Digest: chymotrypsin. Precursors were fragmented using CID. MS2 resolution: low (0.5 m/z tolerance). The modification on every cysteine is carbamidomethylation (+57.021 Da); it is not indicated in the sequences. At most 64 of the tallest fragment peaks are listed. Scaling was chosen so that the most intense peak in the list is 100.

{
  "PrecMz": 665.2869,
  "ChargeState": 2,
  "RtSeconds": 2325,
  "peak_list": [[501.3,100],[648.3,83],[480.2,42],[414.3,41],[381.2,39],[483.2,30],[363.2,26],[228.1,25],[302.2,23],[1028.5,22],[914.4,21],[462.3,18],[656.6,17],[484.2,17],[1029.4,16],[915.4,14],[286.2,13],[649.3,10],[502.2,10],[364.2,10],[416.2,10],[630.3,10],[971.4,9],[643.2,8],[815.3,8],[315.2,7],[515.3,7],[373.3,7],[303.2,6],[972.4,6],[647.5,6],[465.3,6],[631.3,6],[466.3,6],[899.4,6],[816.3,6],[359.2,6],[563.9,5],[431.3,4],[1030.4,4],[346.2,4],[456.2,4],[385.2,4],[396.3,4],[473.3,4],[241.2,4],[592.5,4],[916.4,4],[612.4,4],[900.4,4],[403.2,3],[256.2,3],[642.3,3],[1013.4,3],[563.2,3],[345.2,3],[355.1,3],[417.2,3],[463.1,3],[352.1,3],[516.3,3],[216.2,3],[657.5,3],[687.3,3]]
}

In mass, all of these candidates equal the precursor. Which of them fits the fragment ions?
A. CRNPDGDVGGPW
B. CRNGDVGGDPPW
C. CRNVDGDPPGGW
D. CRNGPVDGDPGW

Option A: CRNPDGDVGGPW. How many b and y ions does each candidate match? 15 for A, 9 for B, 7 for C and 6 for D.

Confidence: 0.99
Explained peaks: {"y2 +PW": 302.2, "y3 +G": 359.2, "y4 +G": 416.2, "y5 +V": 515.3, "y6 +D": 630.3, "y7 +G": 687.3, "y9 +PD": 899.4, "y10 +N": 1013.4, "b3 +CRN": 431.3, "b5 +PD": 643.2, "b7 +GD": 815.3, "b8 +V": 914.4, "b9 +G": 971.4, "b10 +G": 1028.5, "y6-H2O": 612.4, "b3-NH3": 414.3, "a3": 403.2, "parent-H2O 2+": 656.6, "y4 13C": 417.2, "y5 13C": 516.3, "y9 13C": 900.4, "b8 13C": 915.4, "b9 13C": 972.4, "b10 13C": 1029.4}